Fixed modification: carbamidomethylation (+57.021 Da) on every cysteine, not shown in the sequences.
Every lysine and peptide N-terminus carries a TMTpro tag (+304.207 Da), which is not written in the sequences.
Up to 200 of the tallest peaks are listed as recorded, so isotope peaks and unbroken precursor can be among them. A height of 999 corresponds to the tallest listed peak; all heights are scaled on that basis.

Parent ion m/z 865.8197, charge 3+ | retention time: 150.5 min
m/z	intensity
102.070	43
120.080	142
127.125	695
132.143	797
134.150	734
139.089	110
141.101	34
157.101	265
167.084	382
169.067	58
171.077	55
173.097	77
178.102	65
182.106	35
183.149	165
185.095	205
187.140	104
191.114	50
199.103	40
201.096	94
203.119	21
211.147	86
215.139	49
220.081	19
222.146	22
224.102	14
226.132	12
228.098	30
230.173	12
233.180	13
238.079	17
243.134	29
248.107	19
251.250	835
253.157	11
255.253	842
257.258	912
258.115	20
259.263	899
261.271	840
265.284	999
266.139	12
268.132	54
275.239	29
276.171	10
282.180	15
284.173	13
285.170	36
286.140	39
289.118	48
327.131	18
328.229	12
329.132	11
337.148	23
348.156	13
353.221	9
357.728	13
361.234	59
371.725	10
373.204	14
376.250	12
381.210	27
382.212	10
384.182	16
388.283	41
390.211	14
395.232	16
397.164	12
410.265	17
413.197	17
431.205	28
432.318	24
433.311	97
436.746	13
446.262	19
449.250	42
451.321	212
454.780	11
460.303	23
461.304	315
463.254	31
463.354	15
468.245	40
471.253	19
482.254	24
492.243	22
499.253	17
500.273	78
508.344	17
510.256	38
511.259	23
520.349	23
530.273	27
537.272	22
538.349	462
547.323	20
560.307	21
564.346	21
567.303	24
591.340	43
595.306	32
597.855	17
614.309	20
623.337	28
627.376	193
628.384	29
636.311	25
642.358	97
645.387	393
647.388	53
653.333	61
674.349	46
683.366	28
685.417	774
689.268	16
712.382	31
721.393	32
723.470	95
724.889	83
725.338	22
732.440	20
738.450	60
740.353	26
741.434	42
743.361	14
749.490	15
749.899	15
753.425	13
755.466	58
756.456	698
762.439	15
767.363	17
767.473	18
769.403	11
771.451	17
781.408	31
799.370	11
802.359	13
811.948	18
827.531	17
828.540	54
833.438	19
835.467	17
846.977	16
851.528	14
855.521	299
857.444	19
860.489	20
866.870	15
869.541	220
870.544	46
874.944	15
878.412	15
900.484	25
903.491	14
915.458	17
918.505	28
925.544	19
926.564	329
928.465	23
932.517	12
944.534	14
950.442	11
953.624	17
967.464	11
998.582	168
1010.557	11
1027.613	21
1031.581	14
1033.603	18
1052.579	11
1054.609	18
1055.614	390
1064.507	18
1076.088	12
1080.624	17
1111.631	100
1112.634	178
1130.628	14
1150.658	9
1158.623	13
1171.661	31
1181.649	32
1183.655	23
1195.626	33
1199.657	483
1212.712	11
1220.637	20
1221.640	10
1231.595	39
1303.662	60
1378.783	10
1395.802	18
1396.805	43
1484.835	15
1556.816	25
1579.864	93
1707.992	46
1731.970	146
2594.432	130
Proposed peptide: GVPSPLAEGSPSTLELAFSK
Confidence: 99%
Modified residues: only the fixed ones
Chemical formula: C105[13C]14H193N23[15N]4O36
Precursor error: -3.1 ppm
Share of listed intensity explained: 43%
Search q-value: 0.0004
Protein match: TELO2 interacting protein 2 (Tti2, A0A8C2M6D1)
Protein's organism: Cricetulus griseus
Precursor neutral mass: 2594.437 Da
Peak assignments: 451.321 -> y1, 538.349 -> y2, 685.417 -> y3, 756.456 -> y4, 869.541 -> y5, 998.582 -> y6, 1212.712 -> y8, 1396.805 -> y10, 835.467 -> y13^2+, 461.304 -> b2, 645.387 -> b4, 855.521 -> b6, 926.564 -> b7, 1055.614 -> b8, 1112.634 -> b9, 1199.657 -> b10, 520.349 -> y2-H2O, 738.450 -> y4-H2O, 851.528 -> y5-H2O, 547.323 -> y7-H2O^2+, 597.855 -> y8-H2O^2+, 1378.783 -> y10-H2O, 918.505 -> y15-H2O^2+, 1010.557 -> y17-H2O^2+, 627.376 -> b4-H2O, 1181.649 -> b10-H2O, 1579.864 -> b14-H2O, 433.311 -> a2, 827.531 -> a6, 1027.613 -> a8, 1171.661 -> a10, 282.180 -> int(PLA), 286.140 -> int(PST), 381.210 -> int(VPSP), 468.245 -> int(PLAEG), 595.306 -> int(PSPLAE), 120.080 -> immonium F, 127.125 -> reporter, 132.143 -> reporter, 134.150 -> reporter, 382.212 -> int(VPSP) 13C, 628.384 -> b4-H2O 13C, 870.544 -> y5 13C

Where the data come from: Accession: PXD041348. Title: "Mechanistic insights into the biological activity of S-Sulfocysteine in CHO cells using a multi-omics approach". The sample was prepared from Cricetulus griseus. Sample details: run type: fraction series; strain: CHO-K1 GS; material: cells; extract: tryptic peptides, high pH reversed-phase fraction; fraction: fraction 3. For digestion, trypsin was used. Tandem mass spectra were obtained on timsTOF Pro.